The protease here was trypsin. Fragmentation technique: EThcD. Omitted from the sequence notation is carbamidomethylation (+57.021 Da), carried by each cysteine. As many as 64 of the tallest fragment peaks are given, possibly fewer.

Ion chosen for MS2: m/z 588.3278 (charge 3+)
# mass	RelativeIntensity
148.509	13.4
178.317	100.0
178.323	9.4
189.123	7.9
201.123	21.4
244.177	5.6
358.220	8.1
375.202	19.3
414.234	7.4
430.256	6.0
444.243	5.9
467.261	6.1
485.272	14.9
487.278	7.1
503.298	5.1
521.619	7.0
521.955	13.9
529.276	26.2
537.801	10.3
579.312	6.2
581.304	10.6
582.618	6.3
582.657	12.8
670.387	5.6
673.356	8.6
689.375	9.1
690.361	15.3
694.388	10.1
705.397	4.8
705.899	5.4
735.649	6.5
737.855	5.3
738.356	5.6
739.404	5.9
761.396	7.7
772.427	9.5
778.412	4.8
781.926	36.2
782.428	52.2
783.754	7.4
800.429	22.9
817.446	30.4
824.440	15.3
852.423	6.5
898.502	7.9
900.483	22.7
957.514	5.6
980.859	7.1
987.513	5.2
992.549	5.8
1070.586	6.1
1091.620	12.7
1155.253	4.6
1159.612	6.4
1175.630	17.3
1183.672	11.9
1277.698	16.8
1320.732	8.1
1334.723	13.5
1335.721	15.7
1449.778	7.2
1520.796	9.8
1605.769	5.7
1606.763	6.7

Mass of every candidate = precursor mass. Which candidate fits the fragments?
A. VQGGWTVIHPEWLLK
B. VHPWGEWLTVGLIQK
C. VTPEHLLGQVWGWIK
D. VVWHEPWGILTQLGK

Option: C; peptide: VTPEHLLGQVWGWIK. The matched b, y, c and z ions number 4 for A, 2 for B, 26 for C and 3 for D.

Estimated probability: 0.99
Annotated peaks: b2 at 201.12; z2 at 244.18; z3 at 430.26; c4 at 444.24; z4 at 487.28; y4 at 503.30; y13+++ at 521.62; b10++ at 537.80; c5 at 581.30; z5 at 673.36; y5 at 689.38; c6 at 694.39; z6 at 772.43; y13++ at 781.93; y13++ isotope at 782.43; c14++ at 817.45; z14++ at 824.44; z7 at 900.48; z8 at 957.51; c9 at 992.55; z9 at 1070.59; c10 at 1091.62; z10 at 1183.67; c11 at 1277.70; z11 at 1320.73; c12 at 1334.72; c12 isotope at 1335.72; z12 at 1449.78; c13 at 1520.80